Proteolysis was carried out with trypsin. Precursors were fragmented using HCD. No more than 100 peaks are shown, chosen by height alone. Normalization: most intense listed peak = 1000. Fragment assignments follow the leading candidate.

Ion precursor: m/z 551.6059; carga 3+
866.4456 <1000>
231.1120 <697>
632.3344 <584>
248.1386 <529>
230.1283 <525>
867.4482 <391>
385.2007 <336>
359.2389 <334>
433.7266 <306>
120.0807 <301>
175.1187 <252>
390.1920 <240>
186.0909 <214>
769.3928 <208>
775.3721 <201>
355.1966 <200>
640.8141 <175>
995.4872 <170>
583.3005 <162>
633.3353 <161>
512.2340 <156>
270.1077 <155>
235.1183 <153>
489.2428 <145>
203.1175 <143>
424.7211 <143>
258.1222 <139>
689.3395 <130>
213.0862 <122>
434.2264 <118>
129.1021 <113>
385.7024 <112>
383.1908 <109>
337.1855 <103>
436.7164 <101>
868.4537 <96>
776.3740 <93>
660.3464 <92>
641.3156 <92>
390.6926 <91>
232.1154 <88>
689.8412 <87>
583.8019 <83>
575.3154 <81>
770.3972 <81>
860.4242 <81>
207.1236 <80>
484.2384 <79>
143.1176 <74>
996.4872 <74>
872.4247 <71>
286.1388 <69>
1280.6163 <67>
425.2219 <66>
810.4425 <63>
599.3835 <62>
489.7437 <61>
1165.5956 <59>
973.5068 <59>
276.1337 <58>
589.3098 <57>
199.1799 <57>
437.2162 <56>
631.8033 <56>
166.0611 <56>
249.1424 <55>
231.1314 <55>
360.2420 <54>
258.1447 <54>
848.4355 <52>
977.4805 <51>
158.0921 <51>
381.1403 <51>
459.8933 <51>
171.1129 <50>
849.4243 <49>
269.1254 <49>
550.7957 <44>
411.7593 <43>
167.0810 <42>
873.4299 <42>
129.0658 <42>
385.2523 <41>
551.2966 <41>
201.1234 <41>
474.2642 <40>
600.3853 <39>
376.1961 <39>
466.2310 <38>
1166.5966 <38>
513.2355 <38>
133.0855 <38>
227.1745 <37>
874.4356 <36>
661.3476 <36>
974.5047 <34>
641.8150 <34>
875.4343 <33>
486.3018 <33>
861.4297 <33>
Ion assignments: y_1 +R at 175.1187 | y_3 +AL at 359.2389 | y_4 +D at 474.2642 | y_5 +T at 575.3154 | y_6 +G at 632.3344 | y_7 +H at 769.3928 | y_7++ at 385.2007 | y_8 +P at 866.4456 | y_8++ at 433.7266 | y_9 +E at 995.4872 | y_11 +GI at 1165.5956 | y_11++ at 583.3005 | y_12 +D at 1280.6163 | y_12++ at 640.8141 | y_13++ +P at 689.3395 | y_13+++ at 459.8933 | b_2 +QF at 276.1337 | y_1-NH3 at 158.0921 | y_7-H2O++ at 376.1961 | y_8-H2O at 848.4355 | y_8-NH3 at 849.4243 | y_8-H2O++ at 424.7211 | y_9-H2O at 977.4805 | y_9-H2O++ at 489.2428 | y_12-H2O++ at 631.8033 | b_2-H2O at 258.1222 | a_2 at 248.1386 | internal GI-CO at 143.1176 | internal GI at 171.1129 | internal PH-CO at 207.1236 | internal PD at 213.0862 | internal PH at 235.1183 | internal PDG at 270.1077 | internal DGI at 286.1388 | internal PDGI at 383.1908 | internal PDGIE at 512.2340 | immonium F at 120.0807 | a_2 isotope at 249.1424 | y_3 isotope at 360.2420 | y_7++ isotope at 385.7024 | y_8-H2O++ isotope at 425.2219 | y_8++ isotope at 434.2264 | y_9-H2O++ isotope at 489.7437 | internal PDGIE isotope at 513.2355 | y_11++ isotope at 583.8019 | y_6 isotope at 633.3353 | y_12++ isotope at 641.3156 | y_12++ 2nd isotope at 641.8150 | y_13++ isotope at 689.8412 | y_7 isotope at 770.3972 | y_8 isotope at 867.4482 | y_8 2nd isotope at 868.4537 | y_9 isotope at 996.4872 | y_11 isotope at 1166.5966
First choice: QFPDGIEPHGTDALR, very high, 99%
Elemental formula: C72H109N21O24; Matched intensity: 65%; Bonds covered: 11 of 14; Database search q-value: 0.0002